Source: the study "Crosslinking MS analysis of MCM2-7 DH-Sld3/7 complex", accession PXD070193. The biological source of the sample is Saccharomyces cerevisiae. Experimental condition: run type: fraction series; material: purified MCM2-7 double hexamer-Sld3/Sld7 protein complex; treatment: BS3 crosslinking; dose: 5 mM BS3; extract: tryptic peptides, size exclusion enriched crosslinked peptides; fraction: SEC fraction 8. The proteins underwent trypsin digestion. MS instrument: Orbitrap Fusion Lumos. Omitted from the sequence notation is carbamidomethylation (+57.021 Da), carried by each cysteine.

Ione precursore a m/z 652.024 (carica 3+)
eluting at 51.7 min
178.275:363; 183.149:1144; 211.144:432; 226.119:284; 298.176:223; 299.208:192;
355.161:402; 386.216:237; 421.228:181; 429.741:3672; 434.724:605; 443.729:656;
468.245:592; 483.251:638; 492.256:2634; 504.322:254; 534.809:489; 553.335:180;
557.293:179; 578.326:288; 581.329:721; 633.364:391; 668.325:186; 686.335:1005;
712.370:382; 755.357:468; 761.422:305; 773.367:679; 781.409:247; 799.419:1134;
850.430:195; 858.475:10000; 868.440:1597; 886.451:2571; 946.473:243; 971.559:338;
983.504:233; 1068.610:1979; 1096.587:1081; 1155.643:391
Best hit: KK(+42.01)EEEISPIPQELLMK, probability 65%; else K(+42.01)KEEEISPIPQELLMK, probability 20%
Localization is not certain.
Protein's organism: Saccharomyces cerevisiae
Assigned peaks, taking the likeliest candidate:
| m/z | ion |
|---|---|
| 504.322 | y4 |
| 633.364 | y5 +E |
| 761.422 | y6 +Q |
| 858.475 | y7 +P |
| 429.741 | y7++ |
| 971.559 | y8 +I |
| 1068.610 | y9 +P |
| 534.809 | y9++ |
| 1155.643 | y10 +S |
| 578.326 | y10++ |
| 299.208 | b2 +KK(+42.01) |
| 557.293 | b4 +EE |
| 686.335 | b5 +E |
| 799.419 | b6 +I |
| 886.451 | b7 +S |
| 443.729 | b7++ |
| 983.504 | b8 +P |
| 492.256 | b8++ |
| 1096.587 | b9 +I |
| 421.228 | y7-NH3++ |
| 668.325 | b5-H2O |
| 781.409 | b6-H2O |
| 868.440 | b7-H2O |
| 434.724 | b7-H2O++ |
| 483.251 | b8-H2O++ |
| 183.149 | internal PI-CO |
| 211.144 | internal PI |
| 226.119 | internal PQ |
| 298.176 | internal ISP |
| 355.161 | internal PQE |
| 468.245 | internal IPQE |
| 581.329 | internal PQELL |
| 712.370 | internal PQELLM |